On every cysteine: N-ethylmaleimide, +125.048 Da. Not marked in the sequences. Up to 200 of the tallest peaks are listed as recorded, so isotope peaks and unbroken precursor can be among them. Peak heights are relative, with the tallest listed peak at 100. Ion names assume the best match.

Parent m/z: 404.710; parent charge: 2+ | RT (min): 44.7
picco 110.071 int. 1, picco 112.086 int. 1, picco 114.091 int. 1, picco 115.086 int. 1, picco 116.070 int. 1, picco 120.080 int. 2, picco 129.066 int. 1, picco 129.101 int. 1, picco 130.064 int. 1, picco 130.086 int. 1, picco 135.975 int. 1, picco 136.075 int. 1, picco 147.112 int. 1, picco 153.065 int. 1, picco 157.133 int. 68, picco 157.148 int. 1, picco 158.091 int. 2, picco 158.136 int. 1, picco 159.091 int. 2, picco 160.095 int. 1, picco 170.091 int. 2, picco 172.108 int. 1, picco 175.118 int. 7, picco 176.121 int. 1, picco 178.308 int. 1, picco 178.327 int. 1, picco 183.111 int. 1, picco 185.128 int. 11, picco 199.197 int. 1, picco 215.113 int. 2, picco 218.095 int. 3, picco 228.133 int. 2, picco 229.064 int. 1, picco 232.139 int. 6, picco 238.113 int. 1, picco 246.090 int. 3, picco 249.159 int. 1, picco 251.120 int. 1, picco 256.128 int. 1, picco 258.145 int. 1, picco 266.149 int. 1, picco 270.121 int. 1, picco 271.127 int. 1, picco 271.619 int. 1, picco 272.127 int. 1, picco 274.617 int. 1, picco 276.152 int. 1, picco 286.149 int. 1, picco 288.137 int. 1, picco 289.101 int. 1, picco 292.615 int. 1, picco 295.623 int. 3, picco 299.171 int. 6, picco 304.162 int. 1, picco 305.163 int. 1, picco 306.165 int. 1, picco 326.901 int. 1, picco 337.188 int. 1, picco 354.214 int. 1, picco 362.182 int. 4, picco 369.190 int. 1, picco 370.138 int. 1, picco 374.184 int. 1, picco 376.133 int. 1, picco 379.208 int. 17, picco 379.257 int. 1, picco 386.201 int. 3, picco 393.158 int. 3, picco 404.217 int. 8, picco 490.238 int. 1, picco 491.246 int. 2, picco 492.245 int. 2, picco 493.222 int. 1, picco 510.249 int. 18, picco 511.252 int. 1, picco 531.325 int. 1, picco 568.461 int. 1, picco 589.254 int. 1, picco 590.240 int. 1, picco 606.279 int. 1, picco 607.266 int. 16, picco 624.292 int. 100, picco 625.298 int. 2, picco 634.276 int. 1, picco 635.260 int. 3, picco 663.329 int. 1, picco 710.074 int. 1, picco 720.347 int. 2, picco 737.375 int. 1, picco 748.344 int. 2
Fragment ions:
175.12	y1
232.14	y2
379.21	y3
510.25	y4
624.29	y5
737.38	y6
369.19	y6++
185.13	b2
299.17	b3
158.09	y1-NH3
215.11	y2-NH3
362.18	y3-NH3
493.22	y4-NH3
607.27	y5-NH3
720.35	y6-NH3
157.13	a2
218.10	int NM-CO
228.13	int IN
246.09	int NM
393.16	int NMF
112.09	imm R-NH3
120.08	imm F
158.14	a2 M+1
176.12	y1 M+1
511.25	y4 M+1
625.30	y5 M+1
Call: AINMFGR, probability 99%
Modified residues: none | Calculated mass: 807.4061 Da | Share of listed intensity explained: 81% | Bond coverage: 6 of 6 | Observed mass: 807.405 Da | Stretches of unproven order: none

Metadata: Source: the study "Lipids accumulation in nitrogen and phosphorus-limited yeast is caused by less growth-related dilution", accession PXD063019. The study covers Yarrowia lipolytica and Rhodotorula toruloides. Experimental condition: strain: IFO0880; material: cells; method: label-free data-dependent acquisition, Orbitrap Fusion Lumos. Digestion: trypsin. Fragmentation was done with HCD.